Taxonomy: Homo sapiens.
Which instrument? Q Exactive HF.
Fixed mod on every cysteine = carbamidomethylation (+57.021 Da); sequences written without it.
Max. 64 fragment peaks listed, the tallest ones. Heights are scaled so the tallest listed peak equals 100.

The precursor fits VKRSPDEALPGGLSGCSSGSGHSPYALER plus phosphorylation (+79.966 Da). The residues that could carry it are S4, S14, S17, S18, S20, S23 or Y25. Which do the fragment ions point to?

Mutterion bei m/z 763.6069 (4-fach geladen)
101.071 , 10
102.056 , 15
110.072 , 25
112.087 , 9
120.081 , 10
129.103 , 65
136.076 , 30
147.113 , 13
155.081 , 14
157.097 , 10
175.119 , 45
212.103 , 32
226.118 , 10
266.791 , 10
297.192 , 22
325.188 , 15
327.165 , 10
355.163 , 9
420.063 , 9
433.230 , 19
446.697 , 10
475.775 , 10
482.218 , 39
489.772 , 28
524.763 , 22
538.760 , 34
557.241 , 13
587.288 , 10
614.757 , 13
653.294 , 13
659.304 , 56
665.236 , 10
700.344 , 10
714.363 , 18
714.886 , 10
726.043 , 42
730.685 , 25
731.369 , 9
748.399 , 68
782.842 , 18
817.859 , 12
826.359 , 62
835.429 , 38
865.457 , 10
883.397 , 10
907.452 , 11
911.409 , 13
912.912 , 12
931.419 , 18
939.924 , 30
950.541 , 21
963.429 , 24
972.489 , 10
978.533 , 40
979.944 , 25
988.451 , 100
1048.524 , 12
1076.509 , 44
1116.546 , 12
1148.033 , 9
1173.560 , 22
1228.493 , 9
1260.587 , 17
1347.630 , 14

It is on S4, making the peptide VKRS(ph)PDEALPGGLSGCSSGSGHSPYALER. Agreement with y20 3+ at 659.304, y16 2+ at 826.359 and y20 2+ at 988.451 is found for S4 but not for S14. y20 3+ at 659.304, y16 2+ at 826.359 and y20 2+ at 988.451 will fit S4 but will not fit S17. There is a fit between y20 3+ at 659.304, y16 2+ at 826.359 and y20 2+ at 988.451 and S4, and none between y20 3+ at 659.304, y16 2+ at 826.359 and y20 2+ at 988.451 and S18.

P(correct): 99%
Peak identities: 175.12 -> y1 | 748.40 -> y6 | 835.43 -> y7 | 972.49 -> y8 | 1116.55 -> y10 | 1260.59 -> y12 | 1347.63 -> y13 | 782.84 -> y15 2+ | 826.36 -> y16 2+ | 911.41 -> y18 2+ | 988.45 -> y20 2+ | 659.30 -> y20 3+ | 446.70 -> b7 2+ | 963.43 -> b8 | 482.22 -> b8 2+ | 1076.51 -> b9 | 538.76 -> b9 2+ | 1173.56 -> b10 | 587.29 -> b10 2+ | 939.92 -> b18 2+ | 731.37 -> y6-NH3 | 979.94 -> y20-NH3 2+ | 865.46 -> b8-H3PO4 | 433.23 -> b8-H3PO4 2+ | 978.53 -> b9-H3PO4 | 489.77 -> b9-H3PO4 2+ | 931.42 -> b18-NH3 2+ | 1048.52 -> a9 | 155.08 -> internal PG | 212.10 -> internal PGG | 325.19 -> internal LPGG | 102.06 -> imm(E) | 110.07 -> imm(H) | 112.09 -> imm(R-NH3) | 136.08 -> imm(Y)